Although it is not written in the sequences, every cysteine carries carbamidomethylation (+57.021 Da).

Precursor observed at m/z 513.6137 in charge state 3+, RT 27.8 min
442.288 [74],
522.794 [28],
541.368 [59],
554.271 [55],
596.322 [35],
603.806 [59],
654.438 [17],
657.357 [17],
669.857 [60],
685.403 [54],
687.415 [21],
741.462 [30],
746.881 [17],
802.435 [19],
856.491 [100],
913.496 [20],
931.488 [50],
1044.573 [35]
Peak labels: {"y7": 687.415, "y8": 802.435, "y9": 931.488, "y10": 1044.573, "y10++": 522.794, "y11++": 596.322, "y12++": 669.857}
Assignment: SIFFIEDGKKVQAG
Assignment confidence: highly likely
PTMs: none
Monoisotopic mass: 1537.8140 Da
Mass error: +3.4 ppm
Backbone bonds with an ion: 6 of 13
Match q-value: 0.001
Neutral mass: 1537.819 Da

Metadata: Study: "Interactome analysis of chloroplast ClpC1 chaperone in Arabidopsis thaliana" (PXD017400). Species of origin: Arabidopsis thaliana. Recorded for this sample: material: rosette leaf, StrepTactin affinity eluate. Digestion enzyme: trypsin. Data were collected on Q Exactive.